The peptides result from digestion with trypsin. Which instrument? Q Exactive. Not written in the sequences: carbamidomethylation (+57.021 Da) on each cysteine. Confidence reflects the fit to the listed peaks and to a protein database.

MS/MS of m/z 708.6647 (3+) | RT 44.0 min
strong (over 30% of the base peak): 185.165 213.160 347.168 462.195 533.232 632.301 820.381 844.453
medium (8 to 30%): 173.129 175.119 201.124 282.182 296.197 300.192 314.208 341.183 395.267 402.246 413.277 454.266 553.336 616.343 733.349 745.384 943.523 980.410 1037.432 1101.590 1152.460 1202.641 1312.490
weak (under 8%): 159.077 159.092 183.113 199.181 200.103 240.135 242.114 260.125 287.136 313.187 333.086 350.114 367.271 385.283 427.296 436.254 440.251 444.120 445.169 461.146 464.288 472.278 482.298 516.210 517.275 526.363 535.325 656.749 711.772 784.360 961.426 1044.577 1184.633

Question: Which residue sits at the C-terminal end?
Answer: Arginine, R.

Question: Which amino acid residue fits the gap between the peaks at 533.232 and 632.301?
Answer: The difference is 99.069, which corresponds to valine (V), residue mass 99.068.

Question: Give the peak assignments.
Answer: 175.119 y1 +R, 347.168 y3 +GD, 462.195 y4 +N[+0.9840], 533.232 y5 +A, 632.301 y6 +V, 733.349 y7 +T, 820.381 y8 +S, 980.410 y9 +C, 1037.432 y10 +G, 1152.460 y11 +N[+0.9840], 1312.490 y12 +C, 656.749 y12++, 213.160 b2 +VL, 300.192 b3 +S, 413.277 b4 +I, 526.363 b5 +L, 445.169 y4-NH3, 516.210 y5-NH3, 711.772 y13-H2O++, 282.182 b3-H2O, 395.267 b4-H2O, 185.165 a2, 385.283 a4, 159.077 internal-SA, 173.129 internal-LS-CO, 183.113 internal-LS-H2O, 200.103 internal-AQ, 201.124 internal-LS, 287.136 internal-SAQ, 296.197 internal-LSI-H2O, 314.208 internal-LSI, 333.086 internal-CN[+0.9840]G, 427.296 internal-LSIL, 461.146 internal-QCN[+0.9840]G

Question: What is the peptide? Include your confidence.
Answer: VLSILSAQCN[+0.9840]GCSTVAN[+0.9840]GDR, very high, 99%